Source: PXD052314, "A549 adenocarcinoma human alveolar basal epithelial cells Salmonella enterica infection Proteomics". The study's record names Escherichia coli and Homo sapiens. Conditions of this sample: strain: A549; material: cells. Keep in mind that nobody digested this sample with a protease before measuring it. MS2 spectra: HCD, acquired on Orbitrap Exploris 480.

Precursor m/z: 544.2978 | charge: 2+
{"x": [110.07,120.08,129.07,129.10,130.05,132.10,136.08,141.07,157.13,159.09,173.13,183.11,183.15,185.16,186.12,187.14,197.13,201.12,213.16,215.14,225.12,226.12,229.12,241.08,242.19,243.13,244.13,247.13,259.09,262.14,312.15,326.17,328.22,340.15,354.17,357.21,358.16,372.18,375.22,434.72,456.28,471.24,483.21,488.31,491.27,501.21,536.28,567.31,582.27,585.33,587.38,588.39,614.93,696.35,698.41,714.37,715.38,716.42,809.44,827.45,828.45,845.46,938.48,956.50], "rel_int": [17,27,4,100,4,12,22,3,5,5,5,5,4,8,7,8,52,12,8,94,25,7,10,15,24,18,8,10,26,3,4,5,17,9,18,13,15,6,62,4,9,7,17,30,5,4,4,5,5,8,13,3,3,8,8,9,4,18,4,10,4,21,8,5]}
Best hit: ELEEVIKDI (0.99)
Calculated monoisotopic mass: 1086.5809 Da
Precursor error: +0.2 ppm
Matched intensity: 58%
Bond coverage: 7 of 8
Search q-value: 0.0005
Species: Homo sapiens
Observed mass: 1086.581 Da
Residues whose order the peaks leave open: E1-L2
Ions assigned: {"132.10": "y1", "247.13": "y2", "375.22": "y3", "488.31": "y4", "587.38": "y5", "716.42": "y6", "845.46": "y7", "243.13": "b2", "372.18": "b3", "956.50": "b8", "229.12": "y2-18", "357.21": "y3-18", "698.41": "y6-18", "827.45": "y7-18", "225.12": "b2-18", "354.17": "b3-18", "483.21": "b4-18", "582.27": "b5-18", "938.48": "b8-18", "215.14": "a2", "185.16": "internal VI-28", "213.16": "internal VI", "241.08": "internal EE-18", "242.19": "internal IK", "244.13": "internal KD", "259.09": "internal EE", "340.15": "internal EEV-18", "358.16": "internal EEV", "456.28": "internal VIKD", "471.24": "internal LEEV"}